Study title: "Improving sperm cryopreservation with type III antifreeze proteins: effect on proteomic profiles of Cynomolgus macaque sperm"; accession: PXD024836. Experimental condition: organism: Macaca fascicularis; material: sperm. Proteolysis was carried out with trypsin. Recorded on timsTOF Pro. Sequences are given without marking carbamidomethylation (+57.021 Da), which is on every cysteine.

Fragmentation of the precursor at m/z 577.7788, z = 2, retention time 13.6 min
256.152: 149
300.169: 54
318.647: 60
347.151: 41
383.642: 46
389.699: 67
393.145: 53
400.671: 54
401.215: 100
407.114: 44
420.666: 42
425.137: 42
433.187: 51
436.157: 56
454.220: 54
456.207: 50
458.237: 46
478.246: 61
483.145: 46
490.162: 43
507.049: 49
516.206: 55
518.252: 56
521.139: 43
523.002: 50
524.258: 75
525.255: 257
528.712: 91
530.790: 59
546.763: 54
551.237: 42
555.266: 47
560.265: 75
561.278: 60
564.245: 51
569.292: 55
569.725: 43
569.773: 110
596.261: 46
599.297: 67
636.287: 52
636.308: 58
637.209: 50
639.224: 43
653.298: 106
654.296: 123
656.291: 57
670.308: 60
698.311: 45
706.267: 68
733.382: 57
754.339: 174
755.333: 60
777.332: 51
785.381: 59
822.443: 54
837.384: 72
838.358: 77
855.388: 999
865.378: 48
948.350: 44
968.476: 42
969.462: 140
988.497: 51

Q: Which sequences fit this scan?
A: WITTEPHDR
Chance of being right: 0.99
Lower-ranked matches: nothing close

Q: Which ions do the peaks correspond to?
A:
524.258  y(4)
653.298  y(5)
754.339  y(6)
855.388  y(7)
968.476  y(8)
300.169  b(2)
401.215  b(3)
837.384  y(7)-H2O
838.358  y(7)-NH3